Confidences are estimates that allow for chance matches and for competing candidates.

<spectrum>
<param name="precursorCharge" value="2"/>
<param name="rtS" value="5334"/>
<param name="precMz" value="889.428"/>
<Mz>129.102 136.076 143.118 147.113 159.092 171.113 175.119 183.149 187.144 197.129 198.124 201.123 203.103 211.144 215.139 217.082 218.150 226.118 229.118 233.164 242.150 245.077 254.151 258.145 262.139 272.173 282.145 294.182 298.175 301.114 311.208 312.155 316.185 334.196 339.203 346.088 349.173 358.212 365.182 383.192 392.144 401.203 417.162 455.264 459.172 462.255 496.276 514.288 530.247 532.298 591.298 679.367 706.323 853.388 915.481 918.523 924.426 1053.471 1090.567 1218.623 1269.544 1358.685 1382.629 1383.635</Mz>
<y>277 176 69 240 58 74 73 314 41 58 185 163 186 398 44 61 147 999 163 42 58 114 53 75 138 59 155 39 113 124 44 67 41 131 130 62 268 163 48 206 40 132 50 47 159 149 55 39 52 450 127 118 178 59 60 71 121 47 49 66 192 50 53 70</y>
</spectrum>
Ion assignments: 129.102 (y1-H2O+) | 349.173 (y3+) | 147.113 (y1+) | 1269.544 (y11+) | 706.323 (y6+) | 462.255 (y4+) | 262.139 (y2+) | 339.203 (internal-LPQ) | 591.298 (y5+) | 924.426 (y8+) | 171.113 (b2+) | 1383.635 (y12+ iso1) | 143.118 (a2+) | 853.388 (y7+) | 1382.629 (y12+) | 417.162 (internal-SEEA) | 1053.471 (y9+) | 392.144 (internal-FDE)
Top hit: GLPQLSEEAFDELSDK, probability 99%
Monoisotopic mass: 1776.8418 Da
Explained intensity: 28%
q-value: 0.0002
Organism: Saccharomyces cerevisiae
Cleavage: one end was not made by the enzyme
Order taken from the database: G1-L2, P3-Q4, S6-E7

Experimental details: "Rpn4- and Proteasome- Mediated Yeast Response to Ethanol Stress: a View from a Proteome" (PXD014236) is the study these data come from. This one is from Saccharomyces cerevisiae. The sample: medium: YPD. The peptides come from proteins digested with trypsin. MS/MS acquired on Q Exactive HF.